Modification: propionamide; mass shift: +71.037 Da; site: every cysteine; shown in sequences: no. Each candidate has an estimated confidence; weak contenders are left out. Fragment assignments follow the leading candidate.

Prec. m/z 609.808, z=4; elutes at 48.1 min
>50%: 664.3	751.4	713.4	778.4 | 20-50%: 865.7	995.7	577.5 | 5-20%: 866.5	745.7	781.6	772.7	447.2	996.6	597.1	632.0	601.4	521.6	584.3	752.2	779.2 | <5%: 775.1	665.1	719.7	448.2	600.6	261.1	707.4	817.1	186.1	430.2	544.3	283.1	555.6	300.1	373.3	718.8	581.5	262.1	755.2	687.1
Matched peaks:
m/z 373.3: y3+ +IIK
m/z 781.6: y13++
m/z 817.1: y14++ +A
m/z 865.7: y15++ +P
m/z 577.5: y15+++
m/z 632.0: y16+++ +Y
m/z 995.7: y17++ +P
m/z 713.4: y18+++ +F
m/z 751.4: y19+++ +N
m/z 186.1: b2+ +NA
m/z 300.1: b3+ +N
m/z 447.2: b4+ +F
m/z 544.3: b5+ +P
m/z 707.4: b6+ +Y
m/z 283.1: b3-NH3+
m/z 430.2: b4-NH3+
m/z 448.2: b4+ isotope
ID: NANFPYPAPPKETDDYDKIIK
Est. probability: 0.99
Molecular formula: C112H166N26O35; Matched intensity: 54%; Measured neutral mass: 2435.203 Da

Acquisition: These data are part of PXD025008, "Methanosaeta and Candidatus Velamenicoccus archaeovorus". Sample details: run type: fraction series; organism: Methanosaeta and Candidatus Velamenicoccus archaeovorus (enrichment culture); material: cells; medium: methanogenic medium with limonene as carbon source; fraction: gel slice 10. Protease for the digest: trypsin. Measured on LTQ Orbitrap Velos (CID). Fragment tolerance: 0.5 m/z.